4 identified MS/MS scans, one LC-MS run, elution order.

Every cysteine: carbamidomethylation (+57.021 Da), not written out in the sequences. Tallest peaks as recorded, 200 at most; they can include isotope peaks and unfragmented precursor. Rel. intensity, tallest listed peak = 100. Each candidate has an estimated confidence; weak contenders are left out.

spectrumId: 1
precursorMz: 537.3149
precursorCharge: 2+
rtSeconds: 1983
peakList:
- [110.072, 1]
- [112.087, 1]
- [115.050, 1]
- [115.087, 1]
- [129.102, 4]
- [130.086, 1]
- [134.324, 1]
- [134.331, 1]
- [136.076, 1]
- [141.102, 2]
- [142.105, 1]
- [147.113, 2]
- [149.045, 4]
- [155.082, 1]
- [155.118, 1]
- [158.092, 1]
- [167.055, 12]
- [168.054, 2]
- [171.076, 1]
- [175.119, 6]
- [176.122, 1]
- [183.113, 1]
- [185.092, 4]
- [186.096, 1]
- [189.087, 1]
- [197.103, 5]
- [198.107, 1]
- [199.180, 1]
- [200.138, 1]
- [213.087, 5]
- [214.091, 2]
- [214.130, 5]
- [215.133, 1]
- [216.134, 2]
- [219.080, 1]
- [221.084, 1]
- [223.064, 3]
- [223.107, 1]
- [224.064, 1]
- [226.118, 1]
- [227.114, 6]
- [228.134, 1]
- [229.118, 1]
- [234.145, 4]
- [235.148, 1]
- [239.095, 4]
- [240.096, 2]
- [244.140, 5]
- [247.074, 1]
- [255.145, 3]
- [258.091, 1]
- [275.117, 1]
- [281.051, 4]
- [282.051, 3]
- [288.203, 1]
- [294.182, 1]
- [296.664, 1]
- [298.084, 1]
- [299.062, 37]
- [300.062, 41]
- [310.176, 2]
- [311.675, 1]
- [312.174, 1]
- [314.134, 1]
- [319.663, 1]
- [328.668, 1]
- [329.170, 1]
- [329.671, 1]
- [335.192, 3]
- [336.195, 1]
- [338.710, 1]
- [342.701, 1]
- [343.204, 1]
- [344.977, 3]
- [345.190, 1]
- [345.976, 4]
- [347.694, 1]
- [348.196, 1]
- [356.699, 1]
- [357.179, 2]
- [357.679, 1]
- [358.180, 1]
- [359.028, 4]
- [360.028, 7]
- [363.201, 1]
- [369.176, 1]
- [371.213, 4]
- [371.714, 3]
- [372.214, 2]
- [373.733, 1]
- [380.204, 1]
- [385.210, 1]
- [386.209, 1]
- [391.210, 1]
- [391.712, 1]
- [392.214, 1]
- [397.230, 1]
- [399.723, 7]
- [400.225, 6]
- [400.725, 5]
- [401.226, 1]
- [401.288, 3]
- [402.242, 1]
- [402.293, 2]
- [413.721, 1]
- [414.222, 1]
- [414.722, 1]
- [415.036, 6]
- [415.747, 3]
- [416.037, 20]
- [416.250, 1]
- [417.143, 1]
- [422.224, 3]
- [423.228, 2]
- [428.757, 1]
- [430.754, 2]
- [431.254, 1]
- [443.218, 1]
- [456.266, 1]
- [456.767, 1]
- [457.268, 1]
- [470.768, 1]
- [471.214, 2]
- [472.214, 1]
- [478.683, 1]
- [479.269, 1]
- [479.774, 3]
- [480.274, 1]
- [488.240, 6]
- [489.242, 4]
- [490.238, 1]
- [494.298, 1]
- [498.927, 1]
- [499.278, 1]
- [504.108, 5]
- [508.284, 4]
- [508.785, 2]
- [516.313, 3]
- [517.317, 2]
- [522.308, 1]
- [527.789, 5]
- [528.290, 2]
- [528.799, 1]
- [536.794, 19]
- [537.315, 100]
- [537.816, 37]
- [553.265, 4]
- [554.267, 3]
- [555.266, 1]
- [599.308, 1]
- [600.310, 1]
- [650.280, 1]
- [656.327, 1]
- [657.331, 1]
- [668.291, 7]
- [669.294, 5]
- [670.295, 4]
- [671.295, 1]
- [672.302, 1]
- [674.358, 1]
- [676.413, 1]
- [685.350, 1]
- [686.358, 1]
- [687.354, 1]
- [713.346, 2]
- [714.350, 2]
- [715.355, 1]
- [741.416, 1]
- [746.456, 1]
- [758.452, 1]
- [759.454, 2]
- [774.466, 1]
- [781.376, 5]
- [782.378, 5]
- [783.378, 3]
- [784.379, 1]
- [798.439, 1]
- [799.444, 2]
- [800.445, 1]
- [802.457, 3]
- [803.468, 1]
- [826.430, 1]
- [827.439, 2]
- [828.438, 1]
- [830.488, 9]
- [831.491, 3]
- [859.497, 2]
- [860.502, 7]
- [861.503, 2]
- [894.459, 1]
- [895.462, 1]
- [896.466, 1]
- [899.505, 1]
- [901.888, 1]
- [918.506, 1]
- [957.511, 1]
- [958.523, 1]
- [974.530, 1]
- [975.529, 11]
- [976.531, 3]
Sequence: SRPGPPPLPR 90%
Modified residues: none; Calculated mass: 1072.6142 Da; Bond coverage: 6 of 9; Protein match: Succinate dehydrogenase assembly factor 4, mitochondrial (A0A0F7SIS3); Protein positions: 46-55; Observed mass: 1072.615 Da
Assignments:
| m/z | ion |
|---|---|
| 537.315 | p^2 |
| 537.816 | p^2 13C |
| 830.488 | y8 |
| 175.119 | y1 |
| 227.114 | b2-NH3 |
| 244.140 | b2 |
| 415.747 | y8^2 |
| 802.457 | b8 |
| 831.491 | y8 13C |
| 255.145 | y2-NH3 |
| 338.710 | y6^2 |
| 676.413 | y6 |
| 345.190 | b7^2 |
| 296.664 | b6^2 |
| 528.799 | p-NH3^2 |
| 158.092 | y1-NH3 |
| 416.250 | y8^2 13C |
| 774.466 | a8 |
| 380.204 | b4-H2O |
| 899.505 | b9 |
| 112.087 | R-NH3 immonium |
| 176.122 | y1 13C |

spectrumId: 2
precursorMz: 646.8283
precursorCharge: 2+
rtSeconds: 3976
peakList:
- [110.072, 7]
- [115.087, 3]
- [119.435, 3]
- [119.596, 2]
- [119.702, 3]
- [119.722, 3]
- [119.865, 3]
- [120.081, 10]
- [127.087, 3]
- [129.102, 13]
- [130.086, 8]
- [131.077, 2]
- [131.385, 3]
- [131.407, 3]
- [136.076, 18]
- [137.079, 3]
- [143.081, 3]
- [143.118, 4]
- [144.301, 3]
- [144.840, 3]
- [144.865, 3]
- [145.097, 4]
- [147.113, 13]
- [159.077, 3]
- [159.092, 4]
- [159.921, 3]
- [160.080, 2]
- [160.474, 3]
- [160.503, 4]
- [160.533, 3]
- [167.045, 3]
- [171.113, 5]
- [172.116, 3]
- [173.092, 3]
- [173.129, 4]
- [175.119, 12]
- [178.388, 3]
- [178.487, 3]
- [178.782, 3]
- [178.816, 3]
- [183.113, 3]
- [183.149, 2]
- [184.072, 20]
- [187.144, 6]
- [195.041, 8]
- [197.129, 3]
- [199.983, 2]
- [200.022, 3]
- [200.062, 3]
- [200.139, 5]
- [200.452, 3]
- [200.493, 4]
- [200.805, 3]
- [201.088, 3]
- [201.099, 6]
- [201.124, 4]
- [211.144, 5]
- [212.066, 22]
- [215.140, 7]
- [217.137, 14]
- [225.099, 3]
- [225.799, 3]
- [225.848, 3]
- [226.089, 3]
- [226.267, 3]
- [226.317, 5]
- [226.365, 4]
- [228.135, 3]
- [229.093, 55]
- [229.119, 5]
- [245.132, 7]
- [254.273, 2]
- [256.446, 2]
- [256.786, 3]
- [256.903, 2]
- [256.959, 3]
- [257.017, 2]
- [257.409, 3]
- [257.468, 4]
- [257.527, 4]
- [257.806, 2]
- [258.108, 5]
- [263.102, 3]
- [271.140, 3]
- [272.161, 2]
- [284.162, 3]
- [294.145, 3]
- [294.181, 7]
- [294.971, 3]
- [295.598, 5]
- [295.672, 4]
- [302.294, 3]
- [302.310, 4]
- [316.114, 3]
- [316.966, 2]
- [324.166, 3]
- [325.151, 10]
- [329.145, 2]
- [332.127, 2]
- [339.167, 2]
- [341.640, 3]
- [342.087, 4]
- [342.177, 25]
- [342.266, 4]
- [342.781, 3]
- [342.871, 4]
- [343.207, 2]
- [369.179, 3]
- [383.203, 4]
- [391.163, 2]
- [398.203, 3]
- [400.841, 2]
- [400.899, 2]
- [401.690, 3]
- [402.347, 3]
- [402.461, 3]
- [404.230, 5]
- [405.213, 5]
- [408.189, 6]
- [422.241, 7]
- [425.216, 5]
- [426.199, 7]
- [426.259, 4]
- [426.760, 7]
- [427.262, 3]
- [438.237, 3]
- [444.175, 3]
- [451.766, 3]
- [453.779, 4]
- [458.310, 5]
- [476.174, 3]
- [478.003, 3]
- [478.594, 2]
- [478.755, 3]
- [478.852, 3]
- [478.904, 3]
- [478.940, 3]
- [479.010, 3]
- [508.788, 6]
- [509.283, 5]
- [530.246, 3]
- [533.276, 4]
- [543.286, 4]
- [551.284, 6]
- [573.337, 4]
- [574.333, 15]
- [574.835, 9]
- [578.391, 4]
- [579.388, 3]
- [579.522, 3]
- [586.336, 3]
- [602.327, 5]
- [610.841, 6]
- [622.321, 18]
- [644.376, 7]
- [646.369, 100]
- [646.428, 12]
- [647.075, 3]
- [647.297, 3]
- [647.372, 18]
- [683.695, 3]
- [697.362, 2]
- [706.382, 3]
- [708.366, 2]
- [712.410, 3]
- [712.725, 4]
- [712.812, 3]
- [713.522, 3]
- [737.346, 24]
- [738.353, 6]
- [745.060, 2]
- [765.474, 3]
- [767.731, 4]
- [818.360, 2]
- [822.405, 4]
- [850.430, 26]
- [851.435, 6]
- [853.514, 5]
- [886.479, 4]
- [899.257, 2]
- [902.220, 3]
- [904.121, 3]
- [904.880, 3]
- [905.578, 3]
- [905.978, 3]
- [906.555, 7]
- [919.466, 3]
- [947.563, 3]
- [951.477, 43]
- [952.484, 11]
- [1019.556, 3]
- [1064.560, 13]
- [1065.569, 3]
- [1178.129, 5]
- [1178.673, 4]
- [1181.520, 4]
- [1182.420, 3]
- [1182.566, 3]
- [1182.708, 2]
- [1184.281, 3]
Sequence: NNLTLDAEQFK 99%
Modified residues: none; Calculated mass: 1291.6408 Da; Bond coverage: 9 of 10; Protein match: Adenylosuccinate lyase (A0A0F7SI65); Protein positions: 58-68; Observed mass: 1291.642 Da
Assignments:
| m/z | ion |
|---|---|
| 229.093 | b2 |
| 951.477 | y8 |
| 850.430 | y7 |
| 342.177 | b3 |
| 737.346 | y6 |
| 212.066 | b2-NH3 |
| 622.321 | y5 |
| 129.102 | y1-H2O |
| 1064.560 | y9 |
| 147.113 | y1 |
| 952.484 | y8 13C |
| 120.081 | F immonium |
| 325.151 | b3-NH3 |
| 130.086 | y1-NH3 |
| 422.241 | y3 |
| 215.140 | internal LT |
| 426.199 | b4-NH3 |
| 294.181 | y2 |
| 851.435 | y7 13C |
| 187.144 | internal LT-CO |
| 201.099 | a2 |
| 551.284 | y4 |
| 738.353 | y6 13C |
| 229.119 | internal LD |
| 425.216 | b4-H2O |
| 405.213 | y3-NH3 |
| 200.139 | internal NL-CO |
| 258.108 | internal EQ |
| 404.230 | y3-H2O |
| 533.276 | y4-H2O |
| 201.124 | internal LD-CO |
| 201.088 | internal AE |
| 369.179 | y6^2 |
| 444.175 | internal DAEQ |
| 324.166 | b3-H2O |
| 173.092 | internal AE-CO |
| 228.135 | internal NL |
| 316.114 | internal DAE |
| 1065.569 | y9 13C |
| 197.129 | internal LT-H2O |
| 329.145 | internal AEQ |

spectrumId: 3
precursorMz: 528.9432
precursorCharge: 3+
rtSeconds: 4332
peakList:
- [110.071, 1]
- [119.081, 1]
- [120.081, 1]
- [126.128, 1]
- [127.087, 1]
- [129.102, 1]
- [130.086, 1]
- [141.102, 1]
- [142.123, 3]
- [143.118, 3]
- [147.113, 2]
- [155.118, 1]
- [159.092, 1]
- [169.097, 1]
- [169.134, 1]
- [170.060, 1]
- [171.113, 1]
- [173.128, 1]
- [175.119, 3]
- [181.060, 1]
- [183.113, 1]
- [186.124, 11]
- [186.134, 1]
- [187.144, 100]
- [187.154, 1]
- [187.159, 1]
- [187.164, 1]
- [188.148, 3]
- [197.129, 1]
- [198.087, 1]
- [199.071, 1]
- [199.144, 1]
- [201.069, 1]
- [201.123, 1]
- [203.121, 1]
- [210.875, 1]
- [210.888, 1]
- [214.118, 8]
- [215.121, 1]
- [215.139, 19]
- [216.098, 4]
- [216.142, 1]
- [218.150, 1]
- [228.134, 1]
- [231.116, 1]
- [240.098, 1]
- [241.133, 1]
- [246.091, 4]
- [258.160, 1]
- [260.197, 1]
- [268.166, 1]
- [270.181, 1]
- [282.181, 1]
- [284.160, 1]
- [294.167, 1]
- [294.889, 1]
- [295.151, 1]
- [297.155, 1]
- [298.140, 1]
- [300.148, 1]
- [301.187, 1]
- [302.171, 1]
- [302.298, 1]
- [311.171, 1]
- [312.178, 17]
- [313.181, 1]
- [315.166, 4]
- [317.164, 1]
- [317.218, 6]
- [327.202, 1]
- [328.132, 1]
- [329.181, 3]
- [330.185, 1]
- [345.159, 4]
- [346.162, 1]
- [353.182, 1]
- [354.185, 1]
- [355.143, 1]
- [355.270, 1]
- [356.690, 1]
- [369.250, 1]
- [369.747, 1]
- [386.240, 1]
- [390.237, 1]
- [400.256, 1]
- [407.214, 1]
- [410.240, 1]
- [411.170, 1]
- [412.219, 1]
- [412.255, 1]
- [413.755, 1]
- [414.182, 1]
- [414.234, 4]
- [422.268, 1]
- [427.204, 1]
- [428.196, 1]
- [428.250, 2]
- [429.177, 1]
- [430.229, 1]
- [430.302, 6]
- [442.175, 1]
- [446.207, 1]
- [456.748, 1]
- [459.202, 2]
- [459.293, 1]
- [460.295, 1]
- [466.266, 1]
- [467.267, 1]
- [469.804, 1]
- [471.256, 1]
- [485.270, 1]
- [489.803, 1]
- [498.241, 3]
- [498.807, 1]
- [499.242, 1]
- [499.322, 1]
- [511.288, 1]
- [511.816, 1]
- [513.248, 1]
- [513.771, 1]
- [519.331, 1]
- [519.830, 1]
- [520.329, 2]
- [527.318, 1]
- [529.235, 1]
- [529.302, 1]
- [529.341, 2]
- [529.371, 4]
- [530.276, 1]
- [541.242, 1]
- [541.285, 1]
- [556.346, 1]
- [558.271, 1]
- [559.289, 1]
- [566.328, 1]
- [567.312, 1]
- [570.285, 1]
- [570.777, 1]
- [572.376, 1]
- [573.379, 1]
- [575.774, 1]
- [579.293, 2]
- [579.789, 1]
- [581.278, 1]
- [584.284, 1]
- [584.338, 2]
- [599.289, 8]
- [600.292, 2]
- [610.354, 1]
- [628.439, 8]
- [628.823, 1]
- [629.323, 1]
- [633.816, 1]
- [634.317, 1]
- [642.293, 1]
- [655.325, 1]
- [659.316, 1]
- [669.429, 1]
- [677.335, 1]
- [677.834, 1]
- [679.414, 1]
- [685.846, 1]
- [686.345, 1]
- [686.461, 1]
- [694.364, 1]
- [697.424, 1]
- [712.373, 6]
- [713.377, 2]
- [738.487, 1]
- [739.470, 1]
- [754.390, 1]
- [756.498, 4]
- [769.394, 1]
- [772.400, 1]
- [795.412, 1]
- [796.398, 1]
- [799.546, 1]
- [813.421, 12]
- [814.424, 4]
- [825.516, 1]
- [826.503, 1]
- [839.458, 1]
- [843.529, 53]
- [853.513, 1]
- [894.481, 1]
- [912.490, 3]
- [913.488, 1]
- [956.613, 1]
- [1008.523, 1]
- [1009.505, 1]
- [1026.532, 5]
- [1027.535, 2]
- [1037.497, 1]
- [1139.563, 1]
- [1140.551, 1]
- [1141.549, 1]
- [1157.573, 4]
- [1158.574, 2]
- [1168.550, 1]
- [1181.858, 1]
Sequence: TINVMNVTLTADHR 99%
Modified residues: none; Calculated mass: 1583.8090 Da; Bond coverage: 12 of 13; Protein match: Acetyltransferase component of pyruvate dehydrogenase complex (A0A0F7SEG7); Protein positions: 433-446; Observed mass: 1583.808 Da
Assignments:
| m/z | ion |
|---|---|
| 187.144 | a2 |
| 215.139 | b2 |
| 312.178 | y2 |
| 813.421 | y7 |
| 186.124 | internal NV-CO |
| 599.289 | y5 |
| 214.118 | internal NV |
| 712.373 | y6 |
| 1026.532 | y9 |
| 345.159 | internal NVM |
| 1157.573 | y10 |
| 315.166 | internal NVT |
| 814.424 | y7 13C |
| 246.091 | internal MN |
| 329.181 | b3 |
| 912.490 | y8 |
| 175.119 | y1 |
| 498.241 | y4 |
| 1158.574 | y10 13C |
| 1027.535 | y9 13C |
| 579.293 | y10^2 |
| 459.202 | internal NVMN |
| 600.292 | y5 13C |
| 428.250 | b4 |
| 713.377 | y6 13C |
| 313.181 | y2 13C |
| 427.204 | y3 |
| 913.488 | y8 13C |
| 201.123 | internal VT |
| 228.134 | internal IN |
| 203.121 | internal VM-CO |
| 579.789 | y10^2 13C |
| 795.412 | y7-H2O |
| 685.846 | y12^2 |
| 297.155 | internal NVT-H2O |
| 1009.505 | y9-NH3 |
| 1140.551 | y10-NH3 |
| 173.128 | internal VT-CO |
| 300.148 | y5^2 |
| 410.240 | b4-H2O |
| 513.771 | y9^2 |
| 628.823 | y11^2 |
| 327.202 | internal INV |
| 446.207 | internal MNVT |
| 110.071 | H immonium |
| 294.167 | y2-H2O |
| 570.777 | y10-NH3^2 |
| 456.748 | y8^2 |
| 677.335 | y12-NH3^2 |
| 629.323 | y11^2 13C |
| 216.142 | b2 13C |
| 400.256 | a4 |
| 772.400 | b7 |
| 541.285 | b5-H2O |
| 754.390 | b7-H2O |
| 559.289 | b5 |
| 231.116 | internal VM |
| 346.162 | internal NVM 13C |
| 581.278 | y5-H2O |
| 311.171 | b3-H2O |
| 655.325 | b6-H2O |
| 677.834 | y12-NH3^2 13C |
| 197.129 | b2-H2O |
| 570.285 | y10-H2O^2 |
| 499.242 | y4 13C |
| 215.121 | internal NV 13C |
| 686.345 | y12^2 13C |
| 295.151 | y2-NH3 |
| 694.364 | y6-H2O |
| 330.185 | b3 13C |
| 407.214 | y7^2 |
| 1141.549 | y10-NH3 13C |
| 796.398 | y7-NH3 |
| 1008.523 | y9-H2O |
| 183.113 | internal VT-H2O |
| 301.187 | a3 |
| 356.690 | y6^2 |
| 1139.563 | y10-H2O |
| 894.481 | y8-H2O |

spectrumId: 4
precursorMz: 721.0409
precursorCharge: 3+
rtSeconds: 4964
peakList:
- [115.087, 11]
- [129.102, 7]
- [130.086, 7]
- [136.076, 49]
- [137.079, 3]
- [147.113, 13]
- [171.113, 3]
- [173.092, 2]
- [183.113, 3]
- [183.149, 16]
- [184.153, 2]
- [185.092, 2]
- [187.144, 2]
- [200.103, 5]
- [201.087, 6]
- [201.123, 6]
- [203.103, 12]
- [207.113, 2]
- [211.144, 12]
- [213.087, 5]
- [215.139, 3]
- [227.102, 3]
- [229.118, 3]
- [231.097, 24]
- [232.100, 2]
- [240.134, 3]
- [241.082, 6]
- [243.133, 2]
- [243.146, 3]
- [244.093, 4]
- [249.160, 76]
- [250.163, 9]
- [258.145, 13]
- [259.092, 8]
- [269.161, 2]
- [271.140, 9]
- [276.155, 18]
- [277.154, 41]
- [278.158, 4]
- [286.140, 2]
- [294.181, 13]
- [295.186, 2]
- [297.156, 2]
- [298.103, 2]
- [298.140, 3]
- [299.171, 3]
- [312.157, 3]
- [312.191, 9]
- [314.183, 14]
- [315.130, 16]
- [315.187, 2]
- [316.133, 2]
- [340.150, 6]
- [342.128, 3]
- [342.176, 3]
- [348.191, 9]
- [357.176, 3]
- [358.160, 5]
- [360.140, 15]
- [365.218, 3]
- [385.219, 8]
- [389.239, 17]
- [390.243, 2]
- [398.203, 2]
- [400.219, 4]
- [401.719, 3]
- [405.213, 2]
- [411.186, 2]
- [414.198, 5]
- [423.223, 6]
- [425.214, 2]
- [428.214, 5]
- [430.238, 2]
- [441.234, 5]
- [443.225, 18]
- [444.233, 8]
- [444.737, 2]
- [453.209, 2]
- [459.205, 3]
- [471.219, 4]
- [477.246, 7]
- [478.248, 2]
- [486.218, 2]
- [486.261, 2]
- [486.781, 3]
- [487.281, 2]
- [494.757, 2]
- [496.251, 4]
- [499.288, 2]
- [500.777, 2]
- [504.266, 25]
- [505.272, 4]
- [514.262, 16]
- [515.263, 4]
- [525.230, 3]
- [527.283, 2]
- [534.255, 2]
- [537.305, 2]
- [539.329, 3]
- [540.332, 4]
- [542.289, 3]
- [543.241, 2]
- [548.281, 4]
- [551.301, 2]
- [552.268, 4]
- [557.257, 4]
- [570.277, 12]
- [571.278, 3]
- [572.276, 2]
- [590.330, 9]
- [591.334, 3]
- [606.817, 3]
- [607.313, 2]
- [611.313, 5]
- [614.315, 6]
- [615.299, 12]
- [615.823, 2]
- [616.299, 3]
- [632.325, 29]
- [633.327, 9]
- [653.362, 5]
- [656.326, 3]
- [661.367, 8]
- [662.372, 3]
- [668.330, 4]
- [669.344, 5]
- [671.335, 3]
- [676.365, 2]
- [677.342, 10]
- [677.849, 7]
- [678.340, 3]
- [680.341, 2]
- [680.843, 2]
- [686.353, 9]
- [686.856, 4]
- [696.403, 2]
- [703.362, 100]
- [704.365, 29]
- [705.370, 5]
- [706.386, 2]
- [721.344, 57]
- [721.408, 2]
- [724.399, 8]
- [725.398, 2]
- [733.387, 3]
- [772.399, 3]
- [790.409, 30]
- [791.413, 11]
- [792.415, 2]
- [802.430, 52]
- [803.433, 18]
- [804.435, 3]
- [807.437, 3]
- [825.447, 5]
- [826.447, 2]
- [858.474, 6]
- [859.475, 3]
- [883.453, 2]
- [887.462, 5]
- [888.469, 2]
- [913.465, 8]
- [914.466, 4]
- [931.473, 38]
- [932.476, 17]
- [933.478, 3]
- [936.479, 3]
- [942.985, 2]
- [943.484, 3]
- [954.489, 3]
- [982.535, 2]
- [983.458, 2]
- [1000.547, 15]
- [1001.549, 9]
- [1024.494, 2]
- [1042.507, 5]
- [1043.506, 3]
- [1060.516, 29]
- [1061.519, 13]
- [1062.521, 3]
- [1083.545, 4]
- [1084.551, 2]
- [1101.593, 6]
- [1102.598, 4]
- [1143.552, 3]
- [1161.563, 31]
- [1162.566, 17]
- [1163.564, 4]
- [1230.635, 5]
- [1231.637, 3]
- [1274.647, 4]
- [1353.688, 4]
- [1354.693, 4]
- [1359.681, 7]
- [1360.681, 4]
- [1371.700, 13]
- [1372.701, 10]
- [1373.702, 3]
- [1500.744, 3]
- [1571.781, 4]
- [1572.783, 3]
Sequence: LYAK(+114.04)AEPLTEEVAQDIEK 99%
Modified residues: a diglycine remnant of ubiquitin on K4; Calculated mass: 2160.0950 Da; Bond coverage: 16 of 17; Protein match: Elongation factor 2 (A0A0F7SHF5); Protein positions: 578-595; Observed mass: 2160.101 Da
Assignments:
| m/z | ion |
|---|---|
| 703.362 | y6 |
| 249.160 | a2 |
| 802.430 | y7 |
| 136.076 | Y immonium |
| 277.154 | b2 |
| 931.473 | y8 |
| 1161.563 | y10 |
| 790.409 | b6 |
| 632.325 | y5 |
| 704.365 | y6 13C |
| 1060.516 | y9 |
| 504.266 | y4 |
| 231.097 | internal TE |
| 276.155 | y2 |
| 443.225 | internal K(+114.04)AE |
| 803.433 | y7 13C |
| 1162.566 | y10 13C |
| 932.476 | y8 13C |
| 389.239 | y3 |
| 183.149 | internal PL-CO |
| 315.130 | internal AQD |
| 514.262 | internal AK(+114.04)AE |
| 1000.547 | b8 |
| 360.140 | internal TEE |
| 314.183 | internal AK(+114.04) |
| 147.113 | y1 |
| 1371.700 | y12 |
| 1061.519 | y9 13C |
| 294.181 | internal PLT-H2O |
| 258.145 | y2-H2O |
| 203.103 | internal TE-CO |
| 211.144 | internal PL |
| 570.277 | internal PLTEE |
| 615.299 | y5-NH3 |
| 791.413 | b6 13C |
| 1372.701 | y12 13C |
| 677.342 | y12-H2O^2 |
| 590.330 | b4 |
| 348.191 | b3 |
| 1001.549 | b8 13C |
| 250.163 | a2 13C |
| 686.353 | y12^2 |
| 633.327 | y5 13C |
| 312.191 | internal PLT |
| 259.092 | internal EE |
| 661.367 | b5 |
| 385.219 | internal AK(+114.04)A |
| 913.465 | y8-H2O |
| 129.102 | y1-H2O |
| 477.246 | internal YAK(+114.04) |
| 677.849 | y12-H2O^2 13C |
| 1359.681 | b11 |
| 130.086 | y1-NH3 |
| 201.123 | internal EV-CO |
| 1101.593 | b9 |
| 614.315 | y5-H2O |
| 340.150 | internal EEV-H2O |
| 241.082 | internal EE-H2O |
| 201.087 | internal AE |
| 200.103 | internal AQ |
| 414.198 | internal VAQD |
| 213.087 | internal TE-H2O |
| 441.234 | internal EPLT |
| 669.344 | internal PLTEEV |
| 428.214 | internal EVAQ |
| 1042.507 | y9-H2O |
| 358.160 | internal EEV |
| 705.370 | y6 13C2 |
| 887.462 | b7 |
| 1230.635 | b10 |
| 1353.688 | y12-H2O |
| 244.093 | internal QD |
| 278.158 | b2 13C |
| 515.263 | internal AK(+114.04)AE 13C |
| 686.856 | y12^2 13C |
| 1354.693 | y12-H2O 13C |
| 1571.781 | y14 |
| 505.272 | y4 13C |
| 548.281 | internal YAK(+114.04)A |
| 1360.681 | b11 13C |
| 1102.598 | b9 13C |
| 914.466 | y8-H2O 13C |
| 1274.647 | y11 |
| 1163.564 | y10 13C2 |
| 229.118 | internal EV |
| 1043.506 | y9-H2O 13C |
| 1231.637 | b10 13C |
| 1062.521 | y9 13C2 |
| 342.128 | internal TEE-H2O |
| 299.171 | internal VAQ |
| 804.435 | y7 13C2 |
| 357.176 | internal QDI |
| 215.139 | internal LT |
| 606.817 | b10-H2O^2 |
| 662.372 | b5 13C |
| 772.399 | b6-H2O |
| 1373.702 | y12 13C2 |
| 571.278 | internal PLTEE 13C |
| 591.334 | b4 13C |
| 943.484 | b16^2 |
| 671.335 | b11-H2O^2 |
| 171.113 | internal VA |
| 1572.783 | y14 13C |
| 933.478 | y8 13C2 |
| 1143.552 | y10-H2O |
| 227.102 | internal EP |
| 298.140 | internal AEP |
| 616.299 | y5-NH3 13C |
| 137.079 | Y immonium 13C |
| 401.719 | y7^2 |
| 1500.744 | y13 |
| 486.218 | internal QDIE |
| 792.415 | b6 13C2 |
| 486.261 | y4-H2O |
| 572.276 | internal PLTEE 13C2 |
| 232.100 | internal TE 13C |
| 500.777 | b8^2 |
| 187.144 | internal LT-CO |
| 243.133 | internal IE |
| 390.243 | y3 13C |
| 942.985 | y16^2 |
| 425.214 | internal K(+114.04)AE-H2O |
| 551.301 | b9^2 |
| 615.823 | b10^2 |
| 888.469 | b7 13C |
| 680.341 | b11^2 |
| 607.313 | b10-H2O^2 13C |
| 295.186 | internal PLT-H2O 13C |
| 315.187 | internal AK(+114.04) 13C |
| 173.092 | internal AE-CO |
| 680.843 | b11^2 13C |
| 478.248 | internal YAK(+114.04) 13C |
| 316.133 | internal AQD 13C |
| 184.153 | internal PL-CO 13C |
| 982.535 | b8-H2O |

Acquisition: Derived from Phaffia rhodozyma. Proteins were extracted from 12 h cultures in urea buffer, alkylated with iodoacetamide, digested with trypsin and desalted on C18. K-ε-GG peptides were enriched by antibody. Analysis used nanoLC C18 on a Q Exactive HF-X in positive mode, DDA top20 with HCD. Sample details: strain: CBS 6938; genotype: wild type; material: cells; time: 12 h culture; extract: K-ε-GG ubiquitin remnant peptide enrichment. Cleaved with trypsin. How were the spectra acquired? On Q Exactive HF-X, using HCD.